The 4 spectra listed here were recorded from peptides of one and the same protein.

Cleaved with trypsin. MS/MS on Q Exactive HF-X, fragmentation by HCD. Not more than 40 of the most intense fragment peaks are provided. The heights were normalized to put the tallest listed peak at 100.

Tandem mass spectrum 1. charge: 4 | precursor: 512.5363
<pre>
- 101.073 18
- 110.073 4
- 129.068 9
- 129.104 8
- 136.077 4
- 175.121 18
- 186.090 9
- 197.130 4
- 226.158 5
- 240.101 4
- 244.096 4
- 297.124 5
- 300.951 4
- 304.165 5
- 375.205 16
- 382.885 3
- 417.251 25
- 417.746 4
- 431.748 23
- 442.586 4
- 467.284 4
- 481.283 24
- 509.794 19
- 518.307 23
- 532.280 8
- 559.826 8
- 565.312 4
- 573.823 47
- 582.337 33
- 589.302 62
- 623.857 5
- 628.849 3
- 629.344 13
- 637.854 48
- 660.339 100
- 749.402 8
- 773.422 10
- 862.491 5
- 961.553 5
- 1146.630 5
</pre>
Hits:
- KPDLSAHLVGQQIAGDLER | secure
Fragment assignments: y6+ at 660.34, y5+ at 589.30, b12++ at 637.85, b11++ at 573.82, y3+ at 417.25, b9++ at 481.28, b8++ at 431.75, b10++ at 509.79, Q immonium at 101.07, y1+ at 175.12, b7++ at 375.21, b12-NH3++ at 629.34, y7+ at 773.42, internal GQ at 186.09, internal AG at 129.07, y4+ at 532.28, b7+ at 749.40, y2+ at 304.17, b11+ at 1146.63, b9+ at 961.55, b2+ at 226.16, b8+ at 862.49, H immonium at 110.07, internal AGD at 244.10, b11-NH3++ at 565.31, b12-H2O++ at 628.85, b11+++ at 382.89

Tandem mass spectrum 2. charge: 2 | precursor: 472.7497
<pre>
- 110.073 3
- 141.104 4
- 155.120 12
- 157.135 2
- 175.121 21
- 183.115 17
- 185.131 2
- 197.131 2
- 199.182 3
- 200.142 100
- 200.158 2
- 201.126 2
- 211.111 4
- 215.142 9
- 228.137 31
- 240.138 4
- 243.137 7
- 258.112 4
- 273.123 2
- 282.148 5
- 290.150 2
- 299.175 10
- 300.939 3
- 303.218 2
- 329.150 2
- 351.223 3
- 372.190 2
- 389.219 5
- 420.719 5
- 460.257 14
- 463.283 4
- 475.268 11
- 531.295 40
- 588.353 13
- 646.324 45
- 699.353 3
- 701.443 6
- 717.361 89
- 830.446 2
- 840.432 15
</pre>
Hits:
- NLADAAVDR | secure
Fragment assignments: a2+ at 200.14, y7+ at 717.36, y6+ at 646.32, y5+ at 531.30, b2+ at 228.14, y1+ at 175.12, y4+ at 460.26, b3+ at 299.18, y3+ at 389.22, b3-NH3+ at 282.15, b2-NH3+ at 211.11, internal ADA at 258.11, y7-H2O+ at 699.35, internal LA-CO at 157.14, y2+ at 290.15, internal ADAA at 329.15, y2-NH3+ at 273.12, internal LA at 185.13, y8+ at 830.45, y3-NH3+ at 372.19

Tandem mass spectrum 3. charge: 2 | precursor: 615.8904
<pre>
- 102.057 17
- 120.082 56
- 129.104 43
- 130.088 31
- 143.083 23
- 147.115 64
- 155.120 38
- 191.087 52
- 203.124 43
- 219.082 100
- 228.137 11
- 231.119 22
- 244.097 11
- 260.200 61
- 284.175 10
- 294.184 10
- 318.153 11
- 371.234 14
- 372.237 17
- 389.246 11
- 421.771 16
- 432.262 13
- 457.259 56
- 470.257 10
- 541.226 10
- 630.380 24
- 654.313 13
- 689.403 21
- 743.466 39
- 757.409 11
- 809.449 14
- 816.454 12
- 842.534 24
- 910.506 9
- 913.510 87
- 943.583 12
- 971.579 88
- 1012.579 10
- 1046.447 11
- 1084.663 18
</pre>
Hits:
- RVFINIVEIK | secure
Fragment assignments: b8+ at 971.58, y1+ at 147.12, y2+ at 260.20, F immonium at 120.08, y1-H2O+ at 129.10, b6+ at 743.47, y1-NH3+ at 130.09, b7+ at 842.53, b5+ at 630.38, b9+ at 1084.66, E immonium at 102.06, b6++ at 372.24, b7++ at 421.77, y3-H2O+ at 371.23, a8+ at 943.58, internal IN at 228.14, y3+ at 389.25

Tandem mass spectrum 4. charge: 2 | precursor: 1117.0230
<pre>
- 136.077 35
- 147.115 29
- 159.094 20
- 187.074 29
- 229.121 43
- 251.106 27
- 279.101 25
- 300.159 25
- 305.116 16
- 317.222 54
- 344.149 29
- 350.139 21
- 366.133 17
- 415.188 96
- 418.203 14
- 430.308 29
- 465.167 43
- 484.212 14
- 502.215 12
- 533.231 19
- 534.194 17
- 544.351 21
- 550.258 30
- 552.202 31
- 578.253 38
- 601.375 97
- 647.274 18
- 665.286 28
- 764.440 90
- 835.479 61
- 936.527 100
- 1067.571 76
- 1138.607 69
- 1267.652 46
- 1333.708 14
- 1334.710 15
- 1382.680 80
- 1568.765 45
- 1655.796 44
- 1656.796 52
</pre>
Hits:
- ADIDYSWDEAMTAYGNLGIK | secure
Fragment assignments: y9+ at 936.53, y6+ at 601.38, b4+ at 415.19, y7+ at 764.44, y13+ at 1382.68, y10+ at 1067.57, y11+ at 1138.61, y8+ at 835.48, y3+ at 317.22, y15+ 13C at 1656.80, y12+ at 1267.65, y14+ at 1568.77, y15+ at 1655.80, internal DI at 229.12, b5+ at 578.25, Y immonium at 136.08, a5+ at 550.26, b2+ at 187.07, internal DID at 344.15, y1+ at 147.12, y4+ at 430.31, b6+ at 665.29, internal YS at 251.11, b3+ at 300.16, internal DY at 279.10, y5+ at 544.35, W immonium at 159.09, b6-H2O+ at 647.27, internal DYS at 366.13

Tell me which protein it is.
Small ribosomal subunit protein uS3 (rpsC, A0AB35G0I9, Leuconostoc gelidum).

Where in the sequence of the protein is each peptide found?
NLADAAVDR (46-54), RVFINIVEIK (106-115), KPDLSAHLVGQQIAGDLER (116-134), ADIDYSWDEAMTAYGNLGIK (188-207).

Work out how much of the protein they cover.
In residues: 58 of 223, or 26%.